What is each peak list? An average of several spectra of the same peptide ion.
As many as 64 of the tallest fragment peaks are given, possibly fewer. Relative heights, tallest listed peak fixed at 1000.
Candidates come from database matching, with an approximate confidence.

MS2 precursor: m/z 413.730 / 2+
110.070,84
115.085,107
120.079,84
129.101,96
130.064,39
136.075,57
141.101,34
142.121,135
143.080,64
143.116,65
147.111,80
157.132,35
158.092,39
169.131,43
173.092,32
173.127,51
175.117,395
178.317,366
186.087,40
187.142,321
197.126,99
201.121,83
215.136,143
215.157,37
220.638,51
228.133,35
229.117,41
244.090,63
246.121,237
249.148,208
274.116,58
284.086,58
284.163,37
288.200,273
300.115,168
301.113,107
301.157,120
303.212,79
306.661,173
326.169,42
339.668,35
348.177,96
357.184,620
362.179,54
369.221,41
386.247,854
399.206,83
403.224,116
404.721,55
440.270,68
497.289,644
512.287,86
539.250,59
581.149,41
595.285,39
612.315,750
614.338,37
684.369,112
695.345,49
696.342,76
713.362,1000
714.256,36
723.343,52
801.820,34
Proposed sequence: ITDGHKR, very strong
PTMs: none
Elemental formula: C34H59N13O11
Theoretical neutral mass: 825.4457 Da
Share of listed intensity explained: 53%
Protein: Bifunctional aldehyde-alcohol dehydrogenase AdhE (adhE, P0A9Q7)
Protein's organism: Escherichia coli
Order not shown by the fragments: none
Ions assigned:
mz,ion
110.07,H immonium
158.09,y1-NH3
175.12,y1
187.14,a2
197.13,b2-H2O
215.14,b2
249.15,y4²⁺
303.21,y2
306.66,y5²⁺
348.18,y6-H2O²⁺
357.18,y6²⁺
404.72,prec-H2O²⁺
440.27,y3
497.29,y4
595.29,y5-NH3
612.32,y5
695.35,y6-H2O
696.34,y6-NH3
713.36,y6

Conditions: Organism of origin: Escherichia coli. Peptide fragmentation: HCD.